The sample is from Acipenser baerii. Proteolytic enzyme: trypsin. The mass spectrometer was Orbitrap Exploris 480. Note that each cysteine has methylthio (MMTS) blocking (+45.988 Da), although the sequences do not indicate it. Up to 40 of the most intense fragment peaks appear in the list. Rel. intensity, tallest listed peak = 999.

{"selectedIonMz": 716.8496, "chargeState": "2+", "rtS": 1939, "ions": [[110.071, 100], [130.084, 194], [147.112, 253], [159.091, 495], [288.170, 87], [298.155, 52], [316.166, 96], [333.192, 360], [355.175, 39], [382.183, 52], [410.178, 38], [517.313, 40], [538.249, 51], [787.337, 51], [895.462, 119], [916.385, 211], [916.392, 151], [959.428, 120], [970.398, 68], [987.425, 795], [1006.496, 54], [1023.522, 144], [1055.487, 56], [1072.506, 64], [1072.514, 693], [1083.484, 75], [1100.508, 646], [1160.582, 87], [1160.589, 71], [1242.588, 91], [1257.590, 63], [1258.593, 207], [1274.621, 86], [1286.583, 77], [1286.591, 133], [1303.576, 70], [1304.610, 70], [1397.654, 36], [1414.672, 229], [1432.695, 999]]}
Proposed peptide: SANHQNIEAIWK and a sodium ion in place of a proton (+21.982 Da), position not fixed by the fragments, 90%
Protein: Vitellogenin (EOD39_12989, A0A662YPP2)
Protein positions: 338-349
Ions assigned: y1 = 147.112 | y2 = 333.192 | y4 = 517.313 | y7 = 895.462 | y8 = 1023.522 | y9 = 1160.582 | y10 = 1274.621 | b4 = 410.178 | b8 = 916.385 | b9 = 987.425 | b10 = 1100.508 | b11 = 1286.591 | y2-NH3 = 316.166 | y8-NH3 = 1006.496 | y10-NH3 = 1257.590 | b9-NH3 = 970.398 | b10-NH3 = 1083.484 | a4 = 382.183 | a9 = 959.428 | a10 = 1072.514 | a11 = 1258.593 | precursor = 1432.695 | immonium H = 110.071 | immonium W = 159.091